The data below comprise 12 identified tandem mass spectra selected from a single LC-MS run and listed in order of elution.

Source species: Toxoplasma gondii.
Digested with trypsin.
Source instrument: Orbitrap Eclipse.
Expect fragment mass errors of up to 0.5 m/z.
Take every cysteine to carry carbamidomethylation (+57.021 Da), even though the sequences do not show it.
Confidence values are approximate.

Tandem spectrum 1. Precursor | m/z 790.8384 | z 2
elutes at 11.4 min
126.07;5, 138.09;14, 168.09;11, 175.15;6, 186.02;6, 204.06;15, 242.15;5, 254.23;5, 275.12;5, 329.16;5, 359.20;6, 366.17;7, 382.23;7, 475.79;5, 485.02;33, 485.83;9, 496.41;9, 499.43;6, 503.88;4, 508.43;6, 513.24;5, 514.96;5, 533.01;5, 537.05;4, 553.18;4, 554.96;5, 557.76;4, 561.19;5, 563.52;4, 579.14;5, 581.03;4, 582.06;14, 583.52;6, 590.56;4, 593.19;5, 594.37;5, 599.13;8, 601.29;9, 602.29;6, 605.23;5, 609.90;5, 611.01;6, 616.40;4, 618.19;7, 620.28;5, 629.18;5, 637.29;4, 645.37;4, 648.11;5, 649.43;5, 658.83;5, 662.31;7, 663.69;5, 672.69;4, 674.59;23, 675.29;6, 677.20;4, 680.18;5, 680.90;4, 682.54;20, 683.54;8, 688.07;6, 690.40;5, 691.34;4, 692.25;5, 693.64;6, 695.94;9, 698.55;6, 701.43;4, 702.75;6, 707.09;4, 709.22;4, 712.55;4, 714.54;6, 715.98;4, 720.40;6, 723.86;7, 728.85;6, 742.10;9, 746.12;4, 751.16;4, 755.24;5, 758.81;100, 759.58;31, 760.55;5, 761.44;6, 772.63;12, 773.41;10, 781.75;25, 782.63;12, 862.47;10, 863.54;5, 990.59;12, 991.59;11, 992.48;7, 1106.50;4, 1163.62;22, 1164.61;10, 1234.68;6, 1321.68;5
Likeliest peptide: GTTSAGDEAENSGEAGK
Est. probability: 99%
Bonds covered: 9 of 16
Precursor neutral mass: 1579.662 Da
Residues the ladder does not order: G1-T3, A9-E10, N11-E14, G16-K17
Matched peaks:
204.06: y2
275.12: y3
662.31: y7
862.47: y9
496.41: y10++
1106.50: y11
1163.62: y12
1234.68: y13
1321.68: y14
645.37: y7-NH3
242.15: b3-H2O
329.16: b4-H2O
701.43: b8-H2O
781.75: prec-H2O++
863.54: y9 isotope
1164.61: y12 isotope

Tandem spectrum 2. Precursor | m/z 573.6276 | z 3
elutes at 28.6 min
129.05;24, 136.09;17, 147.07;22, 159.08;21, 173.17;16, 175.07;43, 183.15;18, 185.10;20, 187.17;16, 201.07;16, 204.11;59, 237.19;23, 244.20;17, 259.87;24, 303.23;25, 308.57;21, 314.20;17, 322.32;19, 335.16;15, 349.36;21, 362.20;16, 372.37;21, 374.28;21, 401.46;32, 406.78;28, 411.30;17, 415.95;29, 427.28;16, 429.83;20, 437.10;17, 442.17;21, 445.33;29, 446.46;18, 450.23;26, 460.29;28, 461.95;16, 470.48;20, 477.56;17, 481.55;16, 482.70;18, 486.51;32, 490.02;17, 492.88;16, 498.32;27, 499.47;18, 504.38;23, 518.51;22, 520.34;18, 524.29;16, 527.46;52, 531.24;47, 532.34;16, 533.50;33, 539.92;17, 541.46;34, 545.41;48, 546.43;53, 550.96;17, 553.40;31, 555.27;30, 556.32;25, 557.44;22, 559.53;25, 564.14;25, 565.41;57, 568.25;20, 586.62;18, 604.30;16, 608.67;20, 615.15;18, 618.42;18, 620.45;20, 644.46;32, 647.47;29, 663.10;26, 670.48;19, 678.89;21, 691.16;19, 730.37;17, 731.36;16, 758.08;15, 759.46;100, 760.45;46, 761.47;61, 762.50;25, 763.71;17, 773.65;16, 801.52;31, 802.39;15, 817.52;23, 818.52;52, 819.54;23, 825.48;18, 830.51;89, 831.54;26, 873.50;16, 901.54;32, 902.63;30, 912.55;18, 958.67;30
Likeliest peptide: SRTDALDAAGNTTAAVGK
Est. probability: 99%
Bonds covered: 15 of 17
Precursor neutral mass: 1717.861 Da
Residues the ladder does not order: S1-R2, G17-K18
Matched peaks:
204.11: y2
303.23: y3
374.28: y4
445.33: y5
546.43: y6
647.47: y7
761.47: y8
818.52: y9
244.20: b2
173.17: b3++
460.29: b4
531.24: b5
644.46: b6
759.46: b7
830.51: b8
415.95: b8++
901.54: b9
187.17: y2-NH3
532.34: b5 isotope
760.45: b7 isotope
762.50: y8 isotope
819.54: y9 isotope
831.54: b8 isotope

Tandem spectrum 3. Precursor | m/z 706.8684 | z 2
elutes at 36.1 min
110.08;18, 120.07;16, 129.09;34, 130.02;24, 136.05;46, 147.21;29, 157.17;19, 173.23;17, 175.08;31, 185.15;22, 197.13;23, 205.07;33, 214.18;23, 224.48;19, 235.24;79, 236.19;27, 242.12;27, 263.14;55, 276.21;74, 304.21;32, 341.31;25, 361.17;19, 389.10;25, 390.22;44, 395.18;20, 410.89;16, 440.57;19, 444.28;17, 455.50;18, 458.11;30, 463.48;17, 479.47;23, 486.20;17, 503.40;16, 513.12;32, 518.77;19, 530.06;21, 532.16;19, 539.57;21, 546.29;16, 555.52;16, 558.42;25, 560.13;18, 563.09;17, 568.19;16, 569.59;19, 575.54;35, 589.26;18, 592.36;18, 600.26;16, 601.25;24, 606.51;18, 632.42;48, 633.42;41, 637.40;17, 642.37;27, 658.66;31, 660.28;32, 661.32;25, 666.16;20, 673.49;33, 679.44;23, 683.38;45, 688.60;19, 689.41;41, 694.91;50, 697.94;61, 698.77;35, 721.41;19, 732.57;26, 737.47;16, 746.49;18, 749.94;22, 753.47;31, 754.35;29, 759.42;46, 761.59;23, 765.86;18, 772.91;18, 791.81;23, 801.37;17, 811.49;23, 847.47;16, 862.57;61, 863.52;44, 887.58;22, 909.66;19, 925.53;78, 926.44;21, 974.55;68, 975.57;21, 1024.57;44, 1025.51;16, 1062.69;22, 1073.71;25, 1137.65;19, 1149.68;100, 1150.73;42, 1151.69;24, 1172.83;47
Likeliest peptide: FGALVNQHLEER
Est. probability: 99%
Bonds covered: 9 of 11
Precursor neutral mass: 1411.722 Da
Residues the ladder does not order: F1-G2, L9-E10
Matched peaks:
175.08: y1
304.21: y2
546.29: y4
683.38: y5
811.49: y6
925.53: y7
463.48: y7++
1024.57: y8
513.12: y8++
1137.65: y9
569.59: y9++
205.07: b2
276.21: b3
157.17: y1-H2O
697.94: prec-H2O++
110.08: immonium H
926.44: y7 isotope
1025.51: y8 isotope

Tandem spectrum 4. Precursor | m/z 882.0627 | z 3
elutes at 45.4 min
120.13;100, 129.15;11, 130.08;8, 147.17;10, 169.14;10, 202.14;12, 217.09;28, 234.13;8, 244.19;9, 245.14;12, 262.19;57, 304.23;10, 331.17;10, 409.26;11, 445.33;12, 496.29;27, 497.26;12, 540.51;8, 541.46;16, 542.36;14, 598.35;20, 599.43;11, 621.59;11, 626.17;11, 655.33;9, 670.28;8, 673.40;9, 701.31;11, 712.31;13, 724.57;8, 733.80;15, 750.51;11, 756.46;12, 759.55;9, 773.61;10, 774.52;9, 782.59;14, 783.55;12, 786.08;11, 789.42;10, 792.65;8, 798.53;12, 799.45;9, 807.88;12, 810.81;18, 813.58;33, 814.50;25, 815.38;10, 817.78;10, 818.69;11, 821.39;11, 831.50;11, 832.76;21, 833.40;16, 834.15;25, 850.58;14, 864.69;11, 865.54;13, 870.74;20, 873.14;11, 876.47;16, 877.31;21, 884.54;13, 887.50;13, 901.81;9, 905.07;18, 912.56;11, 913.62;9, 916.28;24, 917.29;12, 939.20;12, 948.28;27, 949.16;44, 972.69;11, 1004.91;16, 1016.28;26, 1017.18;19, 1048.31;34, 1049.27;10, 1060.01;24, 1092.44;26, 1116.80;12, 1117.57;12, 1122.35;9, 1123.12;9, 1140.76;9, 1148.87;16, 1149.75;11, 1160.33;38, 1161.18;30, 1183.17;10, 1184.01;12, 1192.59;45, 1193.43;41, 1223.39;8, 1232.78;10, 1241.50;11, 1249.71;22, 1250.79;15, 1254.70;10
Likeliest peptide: FNSNSSISEDAKDKSM[Oxidation]YEVSFDK
Est. probability: 99%
Bonds covered: 9 of 22
Precursor neutral mass: 2643.166 Da
Residues the ladder does not order: F1-S3, N4-S5, S6-I7, S8-D10, A11-M16, E18-V19, F21-D22
Matched peaks:
147.17: y1
409.26: y3
496.29: y4
724.57: y6
887.50: y7
782.59: y13++
1048.31: y18++
1148.87: y20++
750.51: b7
129.15: y1-H2O
331.17: b3-H2O
234.13: a2
244.19: b2-H2O or y2-H2O
245.14: b2-NH3 or y2-NH3
262.19: y2 or b2
1249.71: y10 or b22++
120.13: immonium F
497.26: y4 isotope

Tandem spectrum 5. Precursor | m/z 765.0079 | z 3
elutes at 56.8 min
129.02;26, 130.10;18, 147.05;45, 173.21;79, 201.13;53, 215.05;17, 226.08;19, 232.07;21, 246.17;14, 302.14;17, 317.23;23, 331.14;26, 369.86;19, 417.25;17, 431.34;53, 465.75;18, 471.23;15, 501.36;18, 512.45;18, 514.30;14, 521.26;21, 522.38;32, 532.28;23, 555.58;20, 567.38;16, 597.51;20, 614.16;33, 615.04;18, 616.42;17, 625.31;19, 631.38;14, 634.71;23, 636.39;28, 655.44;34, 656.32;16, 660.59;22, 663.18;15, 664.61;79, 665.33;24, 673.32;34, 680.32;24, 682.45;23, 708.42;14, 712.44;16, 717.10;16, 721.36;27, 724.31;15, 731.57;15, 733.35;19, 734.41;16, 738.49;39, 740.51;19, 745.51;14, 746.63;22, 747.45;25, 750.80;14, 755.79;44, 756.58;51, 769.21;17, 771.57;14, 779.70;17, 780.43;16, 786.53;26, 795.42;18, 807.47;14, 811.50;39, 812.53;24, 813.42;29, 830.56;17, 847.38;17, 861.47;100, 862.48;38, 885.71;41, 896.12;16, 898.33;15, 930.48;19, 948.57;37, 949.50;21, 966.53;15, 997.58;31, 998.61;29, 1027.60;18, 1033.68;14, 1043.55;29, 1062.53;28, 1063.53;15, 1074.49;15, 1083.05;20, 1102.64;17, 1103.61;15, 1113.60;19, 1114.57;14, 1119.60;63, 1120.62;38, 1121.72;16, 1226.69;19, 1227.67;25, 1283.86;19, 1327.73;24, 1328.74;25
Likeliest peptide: ACNADVDTLTLGNSPQDDCVK
Est. probability: 99%
Bonds covered: 13 of 20
Precursor neutral mass: 2292.002 Da
Residues the ladder does not order: A1-C2, N3-A4, D7-T8, L9-L11, P15-Q16, D18-C19
Matched peaks:
147.05: y1
246.17: y2
521.26: y4
636.39: y5
861.47: y7
431.34: y7++
948.57: y8
1062.53: y9
1119.60: y10
232.07: b2
417.25: b4
532.28: b5
631.38: b6
847.38: b8
616.42: b12++
673.32: b13++
717.10: b14++
514.30: b5-H2O
1043.55: b10-H2O
522.38: b10-H2O++
1327.73: b13-H2O
664.61: b13-H2O++
756.58: b15-H2O++
862.48: y7 isotope
949.50: y8 isotope
1063.53: y9 isotope
1120.62: y10 isotope

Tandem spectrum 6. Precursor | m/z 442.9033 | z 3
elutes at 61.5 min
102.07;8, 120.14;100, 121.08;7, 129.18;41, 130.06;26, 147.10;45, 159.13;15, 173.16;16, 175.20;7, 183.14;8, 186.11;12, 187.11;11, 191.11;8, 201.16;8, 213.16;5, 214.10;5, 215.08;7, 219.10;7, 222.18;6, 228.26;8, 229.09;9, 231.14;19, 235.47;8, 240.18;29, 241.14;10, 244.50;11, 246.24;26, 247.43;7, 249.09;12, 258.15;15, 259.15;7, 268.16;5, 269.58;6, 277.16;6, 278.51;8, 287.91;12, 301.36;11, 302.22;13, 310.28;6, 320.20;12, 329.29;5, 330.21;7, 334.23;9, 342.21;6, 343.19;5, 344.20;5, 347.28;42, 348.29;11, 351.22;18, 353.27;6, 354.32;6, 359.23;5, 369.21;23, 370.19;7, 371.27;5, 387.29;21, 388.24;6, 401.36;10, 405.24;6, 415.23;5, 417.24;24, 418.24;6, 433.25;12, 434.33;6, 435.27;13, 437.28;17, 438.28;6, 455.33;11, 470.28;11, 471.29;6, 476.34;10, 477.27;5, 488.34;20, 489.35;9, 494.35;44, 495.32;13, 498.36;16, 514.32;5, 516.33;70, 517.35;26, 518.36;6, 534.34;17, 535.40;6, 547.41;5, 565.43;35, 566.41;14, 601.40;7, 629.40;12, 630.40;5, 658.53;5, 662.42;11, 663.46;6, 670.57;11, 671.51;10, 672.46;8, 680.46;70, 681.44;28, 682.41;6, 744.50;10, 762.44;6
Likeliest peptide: EKEFLDAFTVK
Est. probability: 98%
Bonds covered: 9 of 10
Precursor neutral mass: 1325.688 Da
Residues the ladder does not order: E1-K2
Matched peaks:
147.10: y1
246.24: y2
347.28: y3
494.35: y4
565.43: y5
680.46: y6
258.15: b2
387.29: b3
534.34: b4
762.44: b6
417.24: b7++
129.18: y1-H2O
228.26: y2-H2O
329.29: y3-H2O
330.21: y3-NH3
476.34: y4-H2O
240.18: b2-H2O
369.21: b3-H2O
516.33: b4-H2O
629.40: b5-H2O
102.07: a1
359.23: a3
437.28: prec-H2O+++
120.14: immonium F
495.32: y4 isotope
517.35: b4-H2O isotope
566.41: y5 isotope
681.44: y6 isotope

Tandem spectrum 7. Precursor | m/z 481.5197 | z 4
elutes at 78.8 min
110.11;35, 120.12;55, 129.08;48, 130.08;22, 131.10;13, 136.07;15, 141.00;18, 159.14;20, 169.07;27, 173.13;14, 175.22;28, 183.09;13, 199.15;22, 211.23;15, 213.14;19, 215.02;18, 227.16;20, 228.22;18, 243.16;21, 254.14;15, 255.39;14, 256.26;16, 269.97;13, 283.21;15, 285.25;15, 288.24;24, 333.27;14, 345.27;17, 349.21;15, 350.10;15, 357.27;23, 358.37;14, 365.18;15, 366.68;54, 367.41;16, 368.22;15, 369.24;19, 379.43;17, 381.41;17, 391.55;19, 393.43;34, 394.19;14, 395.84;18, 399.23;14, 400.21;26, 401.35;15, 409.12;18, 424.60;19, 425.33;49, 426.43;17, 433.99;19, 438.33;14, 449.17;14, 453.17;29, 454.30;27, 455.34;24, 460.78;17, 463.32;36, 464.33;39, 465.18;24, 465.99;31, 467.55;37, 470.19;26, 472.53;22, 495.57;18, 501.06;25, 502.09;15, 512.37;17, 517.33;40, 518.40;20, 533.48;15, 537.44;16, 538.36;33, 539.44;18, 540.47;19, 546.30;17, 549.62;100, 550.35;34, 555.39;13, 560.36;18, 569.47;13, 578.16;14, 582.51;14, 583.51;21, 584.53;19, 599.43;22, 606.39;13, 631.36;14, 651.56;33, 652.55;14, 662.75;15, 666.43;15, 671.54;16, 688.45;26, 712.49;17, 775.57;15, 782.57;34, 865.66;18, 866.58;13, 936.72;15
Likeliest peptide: VKELLENPAM[Oxidation]MLLHLR
Est. probability: 90%
Competing matches: VKELLENPAMM[Oxidation]LLHLR [10%]
Too few site-determining ions to place the modification firmly.
Bonds covered: 11 of 15
Precursor neutral mass: 1922.050 Da
Residues the ladder does not order: V1-E3, A9-M10
Matched peaks (best match):
175.22: y1
288.24: y2
425.33: y3
538.36: y4
651.56: y5
782.57: y6
501.06: y8++
549.62: y9++
366.68: y9+++
606.39: y10++
357.27: b3
583.51: b5
712.49: b6
211.23: b2-NH3
110.11: immonium H
426.43: y3 isotope
652.55: y5 isotope

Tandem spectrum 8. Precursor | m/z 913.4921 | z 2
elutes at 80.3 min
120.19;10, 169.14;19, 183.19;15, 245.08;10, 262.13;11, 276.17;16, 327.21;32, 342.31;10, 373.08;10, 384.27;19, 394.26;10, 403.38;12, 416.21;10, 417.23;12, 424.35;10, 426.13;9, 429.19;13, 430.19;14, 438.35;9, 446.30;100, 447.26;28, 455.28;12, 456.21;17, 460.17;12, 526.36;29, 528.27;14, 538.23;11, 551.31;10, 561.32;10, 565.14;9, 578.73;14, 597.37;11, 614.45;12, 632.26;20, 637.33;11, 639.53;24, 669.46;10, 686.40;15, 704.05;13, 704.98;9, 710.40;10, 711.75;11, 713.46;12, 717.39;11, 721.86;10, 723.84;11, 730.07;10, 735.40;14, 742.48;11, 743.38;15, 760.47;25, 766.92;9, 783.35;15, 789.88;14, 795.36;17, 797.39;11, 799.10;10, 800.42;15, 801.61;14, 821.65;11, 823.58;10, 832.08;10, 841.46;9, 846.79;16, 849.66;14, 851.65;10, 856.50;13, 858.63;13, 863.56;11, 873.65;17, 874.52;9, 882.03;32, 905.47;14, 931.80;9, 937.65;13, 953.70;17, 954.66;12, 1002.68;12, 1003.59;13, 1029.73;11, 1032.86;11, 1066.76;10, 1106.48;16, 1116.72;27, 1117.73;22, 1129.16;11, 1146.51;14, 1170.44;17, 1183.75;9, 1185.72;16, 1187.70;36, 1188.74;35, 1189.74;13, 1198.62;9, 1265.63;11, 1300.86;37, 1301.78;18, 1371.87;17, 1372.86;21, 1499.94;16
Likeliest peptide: AAIAQAIANELQSVPSSR
Est. probability: 99%
Bonds covered: 9 of 17
Precursor neutral mass: 1824.970 Da
Residues the ladder does not order: A1-A4, Q12-V14, P15-R18
Matched peaks:
446.30: y4
760.47: y7
873.65: y8
1002.68: y9
1116.72: y10
1187.70: y11
1300.86: y12
1371.87: y13
1499.94: y14
327.21: b4
455.28: b5
526.36: b6
639.53: b7
953.70: b10
1066.76: b11
614.45: y6-H2O
742.48: y7-H2O
438.35: b5-NH3
447.26: y4 isotope
874.52: y8 isotope
954.66: b10 isotope
1117.73: y10 isotope
1301.78: y12 isotope

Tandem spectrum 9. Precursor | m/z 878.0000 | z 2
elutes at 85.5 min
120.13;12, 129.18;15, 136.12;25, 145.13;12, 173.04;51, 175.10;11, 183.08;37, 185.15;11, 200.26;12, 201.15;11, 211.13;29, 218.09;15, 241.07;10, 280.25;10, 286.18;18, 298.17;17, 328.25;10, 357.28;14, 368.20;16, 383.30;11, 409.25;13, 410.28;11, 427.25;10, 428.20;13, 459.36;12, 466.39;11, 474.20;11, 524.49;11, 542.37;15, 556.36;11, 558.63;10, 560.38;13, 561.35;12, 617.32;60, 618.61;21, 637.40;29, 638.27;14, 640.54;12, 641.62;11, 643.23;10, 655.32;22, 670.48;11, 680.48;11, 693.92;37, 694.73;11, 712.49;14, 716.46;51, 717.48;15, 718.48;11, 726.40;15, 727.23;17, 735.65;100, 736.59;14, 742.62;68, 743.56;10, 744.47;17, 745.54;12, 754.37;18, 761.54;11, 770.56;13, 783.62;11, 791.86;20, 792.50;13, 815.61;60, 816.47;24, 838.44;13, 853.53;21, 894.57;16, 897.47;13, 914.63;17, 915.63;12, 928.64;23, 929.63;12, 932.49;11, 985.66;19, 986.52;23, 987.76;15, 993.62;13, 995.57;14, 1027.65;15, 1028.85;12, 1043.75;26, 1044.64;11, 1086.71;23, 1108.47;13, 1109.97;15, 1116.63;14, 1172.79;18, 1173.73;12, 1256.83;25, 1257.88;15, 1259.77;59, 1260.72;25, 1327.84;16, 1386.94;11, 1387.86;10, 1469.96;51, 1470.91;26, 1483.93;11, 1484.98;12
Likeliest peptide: TALPLSEDLVVGTLQAK
Est. probability: 99%
Bonds covered: 13 of 16
Precursor neutral mass: 1753.985 Da
Residues the ladder does not order: T1-A2, L14-Q15, A16-K17
Matched peaks:
218.09: y2
459.36: y4
560.38: y5
617.32: y6
716.46: y7
815.61: y8
928.64: y9
1043.75: y10
1172.79: y11
1259.77: y12
1469.96: y14
735.65: y14++
173.04: b2
286.18: b3
383.30: b4
712.49: b7
129.18: y1-H2O
200.26: y2-H2O
328.25: y3-H2O
542.37: y5-H2O
145.13: a2
717.48: y7 isotope
816.47: y8 isotope
929.63: y9 isotope
1044.64: y10 isotope
1173.73: y11 isotope
1260.72: y12 isotope
1470.91: y14 isotope

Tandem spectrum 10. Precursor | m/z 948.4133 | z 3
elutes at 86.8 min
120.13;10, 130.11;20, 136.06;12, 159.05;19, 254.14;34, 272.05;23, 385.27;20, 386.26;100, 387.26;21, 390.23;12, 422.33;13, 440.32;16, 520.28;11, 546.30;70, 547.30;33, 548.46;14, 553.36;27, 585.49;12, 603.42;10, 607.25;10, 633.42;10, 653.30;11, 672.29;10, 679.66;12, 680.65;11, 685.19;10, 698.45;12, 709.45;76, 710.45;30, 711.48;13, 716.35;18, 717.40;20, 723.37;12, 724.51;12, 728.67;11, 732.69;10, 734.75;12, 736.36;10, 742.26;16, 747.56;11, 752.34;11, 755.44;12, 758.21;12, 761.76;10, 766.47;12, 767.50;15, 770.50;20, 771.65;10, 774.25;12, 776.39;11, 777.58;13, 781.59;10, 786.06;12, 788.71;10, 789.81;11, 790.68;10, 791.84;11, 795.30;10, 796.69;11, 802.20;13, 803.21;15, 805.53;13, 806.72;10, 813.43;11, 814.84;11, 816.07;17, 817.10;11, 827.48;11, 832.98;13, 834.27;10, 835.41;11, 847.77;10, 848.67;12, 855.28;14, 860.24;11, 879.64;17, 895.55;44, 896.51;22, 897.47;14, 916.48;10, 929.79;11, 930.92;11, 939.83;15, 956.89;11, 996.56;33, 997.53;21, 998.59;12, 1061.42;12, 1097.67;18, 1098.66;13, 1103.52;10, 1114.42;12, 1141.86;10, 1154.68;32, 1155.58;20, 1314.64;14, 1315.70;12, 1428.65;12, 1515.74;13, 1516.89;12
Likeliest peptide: ASLLYSVYAECASNCGTTWYCPGGR
Est. probability: 99%
Bonds covered: 10 of 24
Precursor neutral mass: 2842.218 Da
Residues the ladder does not order: A1-L4, Y5-A12, G16-T17, P22-R25
Matched peaks:
386.26: y4
546.30: y5
709.45: y6
895.55: y7
996.56: y8
1154.68: y10
1314.64: y11
1428.65: y12
1515.74: y13
385.27: b4
254.14: b3-H2O
879.64: b8-H2O
1097.67: y9 or b10
136.06: immonium Y
387.26: y4 isotope
547.30: y5 isotope
710.45: y6 isotope
896.51: y7 isotope
997.53: y8 isotope
1155.58: y10 isotope
1315.70: y11 isotope
1516.89: y13 isotope

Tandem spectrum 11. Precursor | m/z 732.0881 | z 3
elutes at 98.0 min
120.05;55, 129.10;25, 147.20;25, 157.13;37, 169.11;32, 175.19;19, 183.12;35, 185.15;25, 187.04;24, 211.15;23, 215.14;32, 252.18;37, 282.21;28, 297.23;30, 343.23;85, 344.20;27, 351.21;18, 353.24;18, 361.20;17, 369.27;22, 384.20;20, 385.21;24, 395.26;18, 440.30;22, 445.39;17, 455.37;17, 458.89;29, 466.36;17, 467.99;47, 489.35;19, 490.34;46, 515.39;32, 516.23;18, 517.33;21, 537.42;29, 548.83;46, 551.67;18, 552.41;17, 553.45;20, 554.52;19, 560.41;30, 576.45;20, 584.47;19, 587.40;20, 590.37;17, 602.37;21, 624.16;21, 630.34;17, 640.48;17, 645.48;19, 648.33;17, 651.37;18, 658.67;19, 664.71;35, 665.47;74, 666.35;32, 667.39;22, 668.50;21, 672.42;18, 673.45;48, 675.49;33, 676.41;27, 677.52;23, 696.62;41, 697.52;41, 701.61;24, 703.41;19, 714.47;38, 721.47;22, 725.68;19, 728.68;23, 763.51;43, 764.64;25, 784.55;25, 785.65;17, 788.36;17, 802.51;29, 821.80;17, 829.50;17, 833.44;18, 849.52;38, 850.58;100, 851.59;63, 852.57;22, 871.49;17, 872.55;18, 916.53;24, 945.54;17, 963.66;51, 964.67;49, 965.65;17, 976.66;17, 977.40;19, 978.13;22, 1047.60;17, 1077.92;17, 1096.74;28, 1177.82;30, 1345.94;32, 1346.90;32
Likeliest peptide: ALPLASPAQPATLLSSSVFPVK
Est. probability: 99%
Bonds covered: 15 of 21
Precursor neutral mass: 2193.242 Da
Residues the ladder does not order: A1-L2, P7-A8, P10-A11, T12-L13, S17-V18, P20-V21
Matched peaks:
147.20: y1
343.23: y3
490.34: y4
676.41: y6
763.51: y7
850.58: y8
963.66: y9
1177.82: y11
1345.94: y13
821.80: y16++
185.15: b2
282.21: b3
395.26: b4
466.36: b5
553.45: b6
721.47: b8
849.52: b9
833.44: y8-NH3
945.54: y9-H2O
157.13: a2
120.05: immonium F
764.64: y7 isotope
851.59: y8 isotope
1346.90: y13 isotope

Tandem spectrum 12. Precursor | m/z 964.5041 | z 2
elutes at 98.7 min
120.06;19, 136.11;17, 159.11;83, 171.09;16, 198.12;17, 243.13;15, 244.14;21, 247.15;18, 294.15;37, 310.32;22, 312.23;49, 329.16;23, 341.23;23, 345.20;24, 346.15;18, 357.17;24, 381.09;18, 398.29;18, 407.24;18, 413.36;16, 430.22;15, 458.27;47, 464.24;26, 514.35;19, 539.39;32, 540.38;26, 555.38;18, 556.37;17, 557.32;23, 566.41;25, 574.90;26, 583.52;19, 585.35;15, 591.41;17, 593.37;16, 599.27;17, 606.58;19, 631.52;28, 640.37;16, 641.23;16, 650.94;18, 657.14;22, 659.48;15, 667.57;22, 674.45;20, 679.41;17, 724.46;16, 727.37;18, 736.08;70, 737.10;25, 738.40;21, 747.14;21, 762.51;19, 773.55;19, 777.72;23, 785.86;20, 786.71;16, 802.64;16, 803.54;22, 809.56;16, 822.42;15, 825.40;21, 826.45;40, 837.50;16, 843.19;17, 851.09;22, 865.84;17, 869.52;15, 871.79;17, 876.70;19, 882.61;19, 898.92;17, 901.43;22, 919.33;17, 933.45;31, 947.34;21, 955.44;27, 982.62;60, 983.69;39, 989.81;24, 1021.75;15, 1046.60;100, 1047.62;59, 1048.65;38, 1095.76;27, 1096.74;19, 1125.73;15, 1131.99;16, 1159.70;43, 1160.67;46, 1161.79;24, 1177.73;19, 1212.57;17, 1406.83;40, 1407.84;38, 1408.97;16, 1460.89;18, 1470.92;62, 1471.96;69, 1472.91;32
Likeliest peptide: LGWTPTLLGYSM[Oxidation]QGLFK
Est. probability: 99%
Bonds covered: 10 of 16
Precursor neutral mass: 1926.994 Da
Residues the ladder does not order: L1-G2, T6-L7, G9-Y10, S11-Q13, F16-K17
Matched peaks:
294.15: y2
407.24: y3
464.24: y4
826.45: y7
1046.60: y9
1159.70: y10
1470.92: y13
736.08: y13++
171.09: b2
357.17: b3
458.27: b4
555.38: b5
882.61: b8
329.16: a3
430.22: a4
955.44: prec-H2O++
120.06: immonium F
136.11: immonium Y
159.11: immonium W
1047.62: y9 isotope
1471.96: y13 isotope